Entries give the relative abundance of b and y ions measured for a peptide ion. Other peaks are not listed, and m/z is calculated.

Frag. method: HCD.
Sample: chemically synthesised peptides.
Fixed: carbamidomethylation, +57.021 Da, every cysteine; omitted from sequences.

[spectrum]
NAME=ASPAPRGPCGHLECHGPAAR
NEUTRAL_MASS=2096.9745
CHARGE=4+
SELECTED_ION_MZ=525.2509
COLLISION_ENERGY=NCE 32
m/z	relative abundance	Annotation
159.076	0.15	b2
175.119	0.05	y1
207.627	0.02	y4++
236.137	0.02	y5++
304.667	0.03	y6++
317.193	0.03	y3
383.186	0.03	y10+++
384.682	0.06	y7++
414.246	0.11	y4
449.203	0.02	y8++
471.267	0.24	y5
505.745	0.07	y9++
574.275	0.03	y10++
591.279	0.80	y16+++
602.786	0.02	y11++
608.326	0.08	y6
614.958	0.43	y17+++
618.283	0.02	b18+++
641.962	0.06	b19+++
647.309	1.00	y18+++
676.320	0.04	y19+++
759.838	0.04	y14++
768.357	0.09	y7
886.415	0.06	y16++
897.400	0.09	y8
1010.484	0.04	y9

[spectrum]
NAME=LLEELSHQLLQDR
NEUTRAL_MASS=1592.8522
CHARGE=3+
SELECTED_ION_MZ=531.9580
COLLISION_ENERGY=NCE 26
m/z	relative abundance	Annotation
175.119	0.03	y1
227.175	0.16	b2
290.146	0.01	y2
356.218	0.02	b3
418.204	0.04	y3
455.249	0.04	y7++
498.765	0.07	y8++
531.289	0.06	y4
532.293	0.06	b9++
555.307	0.07	y9++
619.828	0.14	y10++
644.373	0.05	y5
684.349	1.00	y11++
740.891	0.32	y12++
772.431	0.04	y6
909.490	0.02	y7
950.494	0.01	b8
996.522	0.02	y8

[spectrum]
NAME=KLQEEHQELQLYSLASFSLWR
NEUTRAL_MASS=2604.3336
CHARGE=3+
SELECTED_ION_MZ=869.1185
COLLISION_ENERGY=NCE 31
m/z	relative abundance	Annotation
175.119	0.27	y1
242.186	0.06	b2
361.198	0.08	y2
383.198	0.03	b6++
447.227	0.16	b7++
474.282	0.06	y3
511.749	0.62	b8++
561.314	0.13	y4
568.291	0.48	b9++
628.330	0.07	b5
632.320	1.00	b10++
688.862	0.43	b11++
708.383	0.20	y5
765.389	0.24	b6
770.394	0.11	b12++
795.415	0.60	y6
813.910	0.08	b13++
866.452	0.98	y7
870.452	0.04	b14++
893.448	0.11	b7
979.536	0.42	y8
989.513	0.04	y16++
1022.490	0.17	b8
1066.568	1.00	y9
1135.574	0.26	b9
1229.631	0.70	y10
1263.633	0.11	b10
1342.715	0.27	y11
1376.717	0.09	b11
1583.858	0.06	y13

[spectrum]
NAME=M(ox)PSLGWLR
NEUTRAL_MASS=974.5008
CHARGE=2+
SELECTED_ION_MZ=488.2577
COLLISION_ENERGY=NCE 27
m/z	relative abundance	Annotation
175.119	0.20	y1
245.095	0.48	b2
266.156	0.01	y4++
288.203	0.44	y2
332.127	0.09	b3
414.740	0.40	y7++
445.212	0.06	b4
474.282	0.18	y3
502.233	0.02	b5
531.304	1.00	y4
644.388	0.42	y5
688.312	0.01	b6
731.420	0.70	y6
801.396	0.02	b7
828.473	0.46	y7

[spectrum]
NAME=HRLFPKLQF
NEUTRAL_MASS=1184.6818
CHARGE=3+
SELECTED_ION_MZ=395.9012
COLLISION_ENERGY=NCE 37
m/z	relative abundance	Annotation
147.587	0.20	b2++
166.086	0.41	y1
204.129	0.09	b3++
277.664	0.40	b4++
294.167	0.34	b2
326.190	0.24	b5++
390.237	0.17	b6++
407.251	0.17	b3
446.779	0.08	b7++
535.324	0.01	y4
554.320	1.00	b4
632.377	0.02	y5
651.373	0.06	b5
779.468	0.13	b6

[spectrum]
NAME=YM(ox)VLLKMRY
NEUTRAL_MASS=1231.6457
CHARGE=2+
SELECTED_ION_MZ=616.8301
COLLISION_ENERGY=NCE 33
m/z	relative abundance	Annotation
182.081	0.08	y1
311.106	0.54	b2
338.182	0.06	y2
355.705	0.03	y5++
410.174	0.30	b3
412.247	0.07	y6++
461.781	0.11	y7++
469.223	0.18	y3
523.258	0.07	b4
535.298	0.32	y8++
597.318	0.41	y4
710.402	0.70	y5
823.486	0.78	y6
922.554	1.00	y7
1069.590	0.04	y8

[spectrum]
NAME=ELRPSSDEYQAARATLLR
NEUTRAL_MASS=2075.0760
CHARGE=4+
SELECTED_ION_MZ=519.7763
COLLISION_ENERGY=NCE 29
m/z	relative abundance	Annotation
175.119	0.05	y1
288.203	0.01	y2
333.873	0.01	y9+++
365.240	0.02	y6++
388.228	0.07	y10+++
399.235	0.02	b3
400.759	0.13	y7++
436.277	0.64	y8++
457.714	0.02	b8++
500.307	1.00	y9++
581.838	0.73	y10++
583.320	0.02	b5
611.990	0.11	y16+++
646.359	0.29	y11++
649.685	0.05	y17+++
670.352	0.02	b6
703.873	0.16	y12++
747.389	0.03	y13++
785.379	0.06	b7
790.905	0.02	y14++
914.421	0.10	b8
1077.485	0.01	b9

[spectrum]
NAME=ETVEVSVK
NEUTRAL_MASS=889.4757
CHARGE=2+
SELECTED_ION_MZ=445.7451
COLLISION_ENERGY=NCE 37
m/z	relative abundance	Annotation
147.113	0.87	y1
231.098	0.07	b2
246.181	0.43	y2
330.166	0.05	b3
330.700	0.02	y6++
333.213	1.00	y3
432.282	0.65	y4
561.324	0.78	y5
660.393	0.26	y6
761.440	0.03	y7

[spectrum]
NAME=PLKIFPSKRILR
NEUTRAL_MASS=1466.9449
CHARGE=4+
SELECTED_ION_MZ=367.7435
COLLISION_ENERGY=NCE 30
m/z	relative abundance	Annotation
175.119	0.07	y1
211.144	0.04	b2
290.527	0.08	y7+++
300.199	0.02	b5++
339.239	0.04	b3
343.245	0.04	y5++
386.761	0.22	y6++
401.287	0.02	y3
419.943	0.04	y10+++
435.288	1.00	y7++
452.323	0.03	b4
457.638	0.02	y11+++
508.822	0.21	y8++
565.364	0.26	y9++
629.411	0.04	y10++